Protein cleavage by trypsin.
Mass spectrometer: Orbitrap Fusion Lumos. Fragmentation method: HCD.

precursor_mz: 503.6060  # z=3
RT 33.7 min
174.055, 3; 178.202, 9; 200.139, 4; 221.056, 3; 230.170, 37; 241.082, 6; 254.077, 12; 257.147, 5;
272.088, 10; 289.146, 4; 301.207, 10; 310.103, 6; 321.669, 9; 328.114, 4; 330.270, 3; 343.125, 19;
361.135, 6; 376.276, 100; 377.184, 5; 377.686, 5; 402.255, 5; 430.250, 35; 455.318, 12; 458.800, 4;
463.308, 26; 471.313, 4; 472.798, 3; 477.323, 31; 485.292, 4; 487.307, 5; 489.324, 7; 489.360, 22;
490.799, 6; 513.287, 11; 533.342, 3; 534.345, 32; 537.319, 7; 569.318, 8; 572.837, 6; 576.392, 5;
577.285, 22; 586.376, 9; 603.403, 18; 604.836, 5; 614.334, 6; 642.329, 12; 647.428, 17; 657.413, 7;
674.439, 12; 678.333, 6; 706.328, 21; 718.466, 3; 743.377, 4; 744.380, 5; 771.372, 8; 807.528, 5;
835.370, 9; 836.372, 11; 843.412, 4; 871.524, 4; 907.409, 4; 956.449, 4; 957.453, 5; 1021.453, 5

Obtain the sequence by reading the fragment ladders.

The precursor has m/z 503.6060 and charge 3+, which gives a neutral mass of 1507.796 Da.

The y ions, taken from the C-terminus, build up from water plus a proton (19.018):
y1 376.276: +357.258 = K(+229.16)
y2 489.360: +113.084 = L/I
y3 603.403: +114.043 = N
y4 674.439: +71.036 = A
Remaining mass between the last y ion and MH+: 834.36 = an unread stretch

b ladder from the N-terminus, baseline proton = 1.007:
b1 301.207: +300.200 = A with the terminal +229.16
b2 430.250: +129.043 = E
b3 577.285: +147.035 = M(+15.99)
b4 706.328: +129.043 = E
b5 835.370: +129.042 = E

(tmt)-AEM(ox)EEANIK(tmt), calculated mass 1507.796 Da, is the peptide that was matched. Telling L from I takes more than these masses.

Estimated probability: 99%
Explained peaks:
230.170	intact tag
301.207	b1
376.276	y1
402.255	a2
430.250	b2
489.360	y2
513.287	b3-CH4SO
577.285	b3
586.376	y3-NH3
603.403	y3
642.329	b4-CH4SO
657.413	y4-NH3
674.439	y4
678.333	a4
706.328	b4
771.372	b5-CH4SO
835.370	b5
956.449	b7-CH4SO